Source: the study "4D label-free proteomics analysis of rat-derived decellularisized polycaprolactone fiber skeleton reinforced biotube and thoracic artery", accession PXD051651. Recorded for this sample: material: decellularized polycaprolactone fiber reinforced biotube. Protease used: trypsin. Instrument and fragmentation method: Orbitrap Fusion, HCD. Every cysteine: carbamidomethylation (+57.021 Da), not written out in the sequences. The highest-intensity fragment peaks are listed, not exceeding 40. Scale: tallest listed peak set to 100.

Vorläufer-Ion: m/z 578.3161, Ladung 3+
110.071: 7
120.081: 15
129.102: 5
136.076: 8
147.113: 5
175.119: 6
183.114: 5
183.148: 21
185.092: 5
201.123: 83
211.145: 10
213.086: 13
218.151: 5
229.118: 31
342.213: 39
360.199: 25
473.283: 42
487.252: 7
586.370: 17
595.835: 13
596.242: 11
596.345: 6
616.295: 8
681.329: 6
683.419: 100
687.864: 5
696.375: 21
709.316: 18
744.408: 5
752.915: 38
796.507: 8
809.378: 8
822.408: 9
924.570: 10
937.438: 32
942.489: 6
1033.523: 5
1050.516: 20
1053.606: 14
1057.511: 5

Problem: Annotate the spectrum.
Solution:
ion	m/z
y1	175.119
y3	360.199
y4	473.283
y5	586.370
y6	683.419
y6(2+)	342.213
y7	796.507
y8	924.570
y9	1053.606
y10(2+)	595.835
y12(2+)	696.375
y13(2+)	752.915
b2	229.118
b7	809.378
b8	937.438
b9	1050.516
y12-NH3(2+)	687.864
y13-NH3(2+)	744.408
a2	201.123
int(LP-CO)	183.148
int(LP)	211.145
imm. H	110.071

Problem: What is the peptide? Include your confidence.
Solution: DLISNHEQLPILGQR
Estimated confidence: 0.99

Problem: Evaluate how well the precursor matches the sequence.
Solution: The mass error is -0.2 ppm, as the calculated m/z is 578.3162.